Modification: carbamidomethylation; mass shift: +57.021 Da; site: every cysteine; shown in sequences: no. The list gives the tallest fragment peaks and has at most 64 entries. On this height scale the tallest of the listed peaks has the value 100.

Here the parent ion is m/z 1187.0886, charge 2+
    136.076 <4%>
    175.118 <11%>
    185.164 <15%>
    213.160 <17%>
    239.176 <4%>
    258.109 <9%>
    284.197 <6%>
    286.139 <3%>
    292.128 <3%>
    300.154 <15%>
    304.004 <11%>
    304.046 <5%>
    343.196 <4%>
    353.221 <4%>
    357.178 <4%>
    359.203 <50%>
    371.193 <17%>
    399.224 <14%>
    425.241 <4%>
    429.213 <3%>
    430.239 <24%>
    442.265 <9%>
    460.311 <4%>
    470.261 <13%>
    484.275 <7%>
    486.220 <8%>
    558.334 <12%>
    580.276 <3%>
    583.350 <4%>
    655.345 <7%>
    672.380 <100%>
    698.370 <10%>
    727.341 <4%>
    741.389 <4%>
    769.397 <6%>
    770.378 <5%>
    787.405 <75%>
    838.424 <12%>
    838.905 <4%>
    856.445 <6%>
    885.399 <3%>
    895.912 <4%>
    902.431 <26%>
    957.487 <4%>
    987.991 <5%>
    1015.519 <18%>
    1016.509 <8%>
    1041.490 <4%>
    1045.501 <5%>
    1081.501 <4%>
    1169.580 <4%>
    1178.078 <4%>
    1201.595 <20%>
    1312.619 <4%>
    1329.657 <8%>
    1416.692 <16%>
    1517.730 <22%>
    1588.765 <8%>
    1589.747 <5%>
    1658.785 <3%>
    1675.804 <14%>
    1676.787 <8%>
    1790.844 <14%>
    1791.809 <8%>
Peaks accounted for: 175.118 -> y1; 359.203 -> y3; 430.239 -> y4; 558.334 -> y5; 672.380 -> y6; 787.405 -> y7; 902.431 -> y8; 1015.519 -> y9; 1201.595 -> y10; 1329.657 -> y11; 1416.692 -> y12; 1517.730 -> y13; 1588.765 -> y14; 1675.804 -> y15; 1790.844 -> y16; 895.912 -> y16^2; 987.991 -> y18^2; 1045.501 -> y19^2; 213.160 -> b2; 284.197 -> b3; 399.224 -> b4; 470.261 -> b5; 583.350 -> b6; 698.370 -> b7; 856.445 -> b9; 957.487 -> b10; 655.345 -> y6-NH3; 769.397 -> y7-H2O; 770.378 -> y7-NH3; 885.399 -> y8-NH3; 1312.619 -> y11-NH3; 1658.785 -> y15-NH3; 838.424 -> b9-H2O; 185.164 -> a2; 442.265 -> a5; 1178.078 -> prec-H2O^2; 258.109 -> internal-ADA; 300.154 -> internal-LAD; 371.193 -> internal-LADA
Peptide: VLADALDSATSQWLDN[Deamidated]NKAPSR (prob. 0.95); VLADALDSATSQWLDNN[Deamidated]KAPSR (prob. 0.05)
The peaks do not settle the modification site.
PTMs: deamidation on N16
Chemical formula: C101H161N29O37
Theoretical neutral mass: 2372.1608 Da
Error: +0.8 ppm
Neutral mass: 2372.163 Da

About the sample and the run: Organism of origin: Helicobacter cinaedi CCUG 18818 = ATCC BAA-847. Digestion: trypsin. Instrument used: Q Exactive HF.